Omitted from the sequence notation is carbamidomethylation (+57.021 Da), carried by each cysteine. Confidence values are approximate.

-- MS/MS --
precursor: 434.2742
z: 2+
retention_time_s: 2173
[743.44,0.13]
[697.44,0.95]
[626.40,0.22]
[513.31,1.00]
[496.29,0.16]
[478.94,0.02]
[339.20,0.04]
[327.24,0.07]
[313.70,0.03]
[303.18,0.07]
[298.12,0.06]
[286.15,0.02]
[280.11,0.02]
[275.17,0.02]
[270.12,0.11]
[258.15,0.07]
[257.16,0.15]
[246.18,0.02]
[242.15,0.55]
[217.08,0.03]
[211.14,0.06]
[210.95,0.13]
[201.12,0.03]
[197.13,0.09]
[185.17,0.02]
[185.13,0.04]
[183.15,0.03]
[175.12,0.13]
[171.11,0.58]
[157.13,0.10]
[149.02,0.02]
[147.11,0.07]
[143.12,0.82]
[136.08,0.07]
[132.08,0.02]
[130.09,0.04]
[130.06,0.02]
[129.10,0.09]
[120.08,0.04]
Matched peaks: 175.12 (y1 +R), 303.18 (y2 +Q), 513.31 (y4 +PL), 257.16 (y4 2+), 626.40 (y5 +L), 313.70 (y5 2+), 697.44 (y6 +A), 171.11 (b2 +AV), 242.15 (b3 +A), 286.15 (y2-NH3), 496.29 (y4-NH3), 143.12 (a2), 157.13 (int AL-CO), 183.15 (int LP-CO), 185.13 (int AL), 211.14 (int LP), 339.20 (int PLQ)
Rank 1: AVALPLQR
Estimated probability: 0.99
Modified residues: none | Molecular formula: C39H70N12O10 | Theoretical neutral mass: 866.5338 Da | Intensity explained: 81% | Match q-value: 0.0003 | Protein's organism: Canis lupus

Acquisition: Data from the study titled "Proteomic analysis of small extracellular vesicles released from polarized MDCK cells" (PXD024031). Sample source (organism): Canis lupus familiaris. The sample: strain: MDCK; material: small extracellular vesicles (100,000 g pellet) from conditioned medium; medium: culture medium without fetal bovine serum. The protease here was trypsin. Instrument = Q Exactive.